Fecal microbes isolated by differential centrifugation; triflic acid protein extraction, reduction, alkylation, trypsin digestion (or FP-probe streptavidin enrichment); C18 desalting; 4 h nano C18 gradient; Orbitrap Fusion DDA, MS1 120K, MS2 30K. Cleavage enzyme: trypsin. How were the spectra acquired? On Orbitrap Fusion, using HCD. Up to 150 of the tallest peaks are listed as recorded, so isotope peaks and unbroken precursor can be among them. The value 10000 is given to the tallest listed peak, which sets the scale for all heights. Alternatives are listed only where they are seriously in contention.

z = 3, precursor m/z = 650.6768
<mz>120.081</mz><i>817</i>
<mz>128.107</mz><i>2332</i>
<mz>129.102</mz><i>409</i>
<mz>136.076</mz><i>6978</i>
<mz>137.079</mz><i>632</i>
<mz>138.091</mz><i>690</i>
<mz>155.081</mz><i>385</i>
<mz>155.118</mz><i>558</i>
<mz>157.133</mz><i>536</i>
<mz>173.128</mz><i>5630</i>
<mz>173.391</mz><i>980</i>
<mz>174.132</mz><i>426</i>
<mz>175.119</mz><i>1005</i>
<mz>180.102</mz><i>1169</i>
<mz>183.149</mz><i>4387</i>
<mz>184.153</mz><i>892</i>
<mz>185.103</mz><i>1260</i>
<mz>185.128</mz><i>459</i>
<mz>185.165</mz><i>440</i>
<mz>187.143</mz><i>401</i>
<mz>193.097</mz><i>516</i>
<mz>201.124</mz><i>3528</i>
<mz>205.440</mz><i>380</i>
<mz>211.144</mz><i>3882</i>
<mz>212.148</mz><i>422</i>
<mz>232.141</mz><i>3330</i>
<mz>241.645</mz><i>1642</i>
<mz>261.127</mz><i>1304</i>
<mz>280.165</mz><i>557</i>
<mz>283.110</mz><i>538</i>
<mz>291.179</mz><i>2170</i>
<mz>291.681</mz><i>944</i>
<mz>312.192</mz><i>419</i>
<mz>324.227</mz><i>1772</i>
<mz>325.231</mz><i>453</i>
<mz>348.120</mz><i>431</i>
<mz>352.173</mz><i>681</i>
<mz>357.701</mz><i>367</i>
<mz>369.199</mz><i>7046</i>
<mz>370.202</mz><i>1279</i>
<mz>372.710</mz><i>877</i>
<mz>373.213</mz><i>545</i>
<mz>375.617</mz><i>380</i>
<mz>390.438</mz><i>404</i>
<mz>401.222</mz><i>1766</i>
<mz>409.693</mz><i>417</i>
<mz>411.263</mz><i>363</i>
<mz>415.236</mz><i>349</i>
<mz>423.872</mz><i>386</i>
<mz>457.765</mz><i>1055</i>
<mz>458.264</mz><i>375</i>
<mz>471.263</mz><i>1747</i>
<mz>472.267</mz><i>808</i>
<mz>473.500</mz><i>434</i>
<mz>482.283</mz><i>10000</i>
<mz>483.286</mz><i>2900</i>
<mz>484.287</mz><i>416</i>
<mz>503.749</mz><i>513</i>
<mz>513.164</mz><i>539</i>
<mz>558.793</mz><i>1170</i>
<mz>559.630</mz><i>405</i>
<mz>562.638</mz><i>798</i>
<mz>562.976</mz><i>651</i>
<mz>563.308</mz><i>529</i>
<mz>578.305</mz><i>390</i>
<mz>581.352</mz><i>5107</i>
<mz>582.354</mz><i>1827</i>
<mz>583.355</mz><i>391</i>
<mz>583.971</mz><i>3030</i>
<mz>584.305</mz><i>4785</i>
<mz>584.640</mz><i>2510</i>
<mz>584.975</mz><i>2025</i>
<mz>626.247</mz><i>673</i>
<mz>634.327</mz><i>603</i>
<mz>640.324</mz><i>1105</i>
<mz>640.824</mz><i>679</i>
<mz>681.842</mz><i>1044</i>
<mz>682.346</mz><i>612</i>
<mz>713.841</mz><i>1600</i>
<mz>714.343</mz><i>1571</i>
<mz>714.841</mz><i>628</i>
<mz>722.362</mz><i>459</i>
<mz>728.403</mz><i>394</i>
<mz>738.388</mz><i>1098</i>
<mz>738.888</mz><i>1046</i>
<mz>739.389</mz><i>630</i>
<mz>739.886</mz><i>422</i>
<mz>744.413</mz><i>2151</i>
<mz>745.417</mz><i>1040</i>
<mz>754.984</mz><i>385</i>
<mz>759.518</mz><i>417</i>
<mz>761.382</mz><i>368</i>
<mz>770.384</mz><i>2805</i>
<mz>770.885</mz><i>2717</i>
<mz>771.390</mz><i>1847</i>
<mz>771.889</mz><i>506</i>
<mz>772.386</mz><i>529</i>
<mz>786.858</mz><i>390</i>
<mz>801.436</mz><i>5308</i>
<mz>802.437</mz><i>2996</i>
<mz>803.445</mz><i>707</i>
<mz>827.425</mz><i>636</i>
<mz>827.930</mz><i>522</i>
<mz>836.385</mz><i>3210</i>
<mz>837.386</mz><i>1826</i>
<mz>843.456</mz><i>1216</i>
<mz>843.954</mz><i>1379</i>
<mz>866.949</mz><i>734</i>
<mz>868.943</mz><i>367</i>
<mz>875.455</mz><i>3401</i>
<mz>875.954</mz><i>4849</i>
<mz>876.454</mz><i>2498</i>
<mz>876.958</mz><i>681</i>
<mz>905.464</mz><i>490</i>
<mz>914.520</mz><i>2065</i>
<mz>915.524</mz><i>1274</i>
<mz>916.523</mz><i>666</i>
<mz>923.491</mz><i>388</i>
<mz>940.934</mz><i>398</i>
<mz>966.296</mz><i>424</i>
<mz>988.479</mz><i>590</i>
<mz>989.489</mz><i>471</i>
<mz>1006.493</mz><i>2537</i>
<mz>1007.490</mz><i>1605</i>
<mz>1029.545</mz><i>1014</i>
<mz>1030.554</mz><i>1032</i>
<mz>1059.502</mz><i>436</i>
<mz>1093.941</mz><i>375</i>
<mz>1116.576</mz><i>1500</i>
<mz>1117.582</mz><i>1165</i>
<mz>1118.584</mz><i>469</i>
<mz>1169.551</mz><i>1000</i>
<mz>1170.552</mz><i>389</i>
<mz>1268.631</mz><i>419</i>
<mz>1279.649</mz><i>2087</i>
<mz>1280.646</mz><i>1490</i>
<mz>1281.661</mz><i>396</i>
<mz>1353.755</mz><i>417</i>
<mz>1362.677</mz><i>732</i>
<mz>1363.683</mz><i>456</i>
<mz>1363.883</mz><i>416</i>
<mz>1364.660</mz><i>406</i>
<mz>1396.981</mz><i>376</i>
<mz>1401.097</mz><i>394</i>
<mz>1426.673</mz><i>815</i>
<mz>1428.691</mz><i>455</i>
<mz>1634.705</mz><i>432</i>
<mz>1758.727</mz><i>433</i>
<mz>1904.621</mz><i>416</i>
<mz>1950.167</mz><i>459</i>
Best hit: VTPLLM[Oxidation]YSDLGYVIHGR
Confidence in the match: 99%
Next best: none in contention
Elemental formula: C89H140N22O25S | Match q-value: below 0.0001 | Observed mass: 1949.009 Da
Matched peaks:
136.076 → imm. Y
137.079 → imm. Y isotope
173.128 → a2+
174.132 → a2+ isotope
175.119 → y1+
183.149 → PL-CO internal
184.153 → PL-CO internal isotope
185.103 → y3++
201.124 → b2+
211.144 → PL internal
212.148 → PL internal isotope
232.141 → y2+
241.645 → y4++
261.127 → LM[Oxidation] internal
280.165 → b3-H2O+
291.179 → y5++
291.681 → y5++ isotope
312.192 → TPL internal
324.227 → PLL internal
325.231 → PLL internal isotope
352.173 → y3-NH3+
369.199 → y3+
370.202 → y3+ isotope
372.710 → y6++
373.213 → y6++ isotope
401.222 → y7++
411.263 → b4+
457.765 → y8++
458.264 → y8++ isotope
471.263 → PLLM[Oxidation] internal
472.267 → PLLM[Oxidation] internal isotope
482.283 → y4+
483.286 → y4+ isotope
484.287 → y4+ 2nd isotope
513.164 → M[Oxidation]YSD internal
558.793 → y10++
581.352 → y5+
582.354 → y5+ isotope
583.355 → y5+ 2nd isotope
583.971 → y15+++
584.305 → y15+++ isotope
584.640 → y15+++ 2nd isotope
584.975 → y15+++ 3rd isotope
634.327 → PLLM[Oxidation]Y internal
640.324 → y11++
640.824 → y11++ isotope
681.842 → y12-CH4SO++
682.346 → y12-CH4SO++ isotope
713.841 → y12++
714.343 → y12++ isotope
714.841 → y12++ 2nd isotope
738.388 → y13-CH4SO++
738.888 → y13-CH4SO++ isotope
739.389 → y13-CH4SO++ 2nd isotope
739.886 → y13-CH4SO++ 3rd isotope
744.413 → y6+
745.417 → y6+ isotope
761.382 → y13-H2O++
770.384 → y13++
770.885 → y13++ isotope
771.390 → y13++ 2nd isotope
771.889 → y13++ 3rd isotope
801.436 → y7+
802.437 → y7+ isotope
803.445 → y7+ 2nd isotope
843.456 → y15-CH4SO++
843.954 → y15-CH4SO++ isotope
875.455 → y15++
875.954 → y15++ isotope
876.454 → y15++ 2nd isotope
876.958 → y15++ 3rd isotope
914.520 → y8+
915.524 → y8+ isotope
916.523 → y8+ 2nd isotope
1029.545 → y9+
1030.554 → y9+ isotope
1116.576 → y10+
1117.582 → y10+ isotope
1118.584 → y10+ 2nd isotope
1279.649 → y11+
1280.646 → y11+ isotope
1362.677 → y12-CH4SO+
1363.683 → y12-CH4SO+ isotope
1426.673 → y12+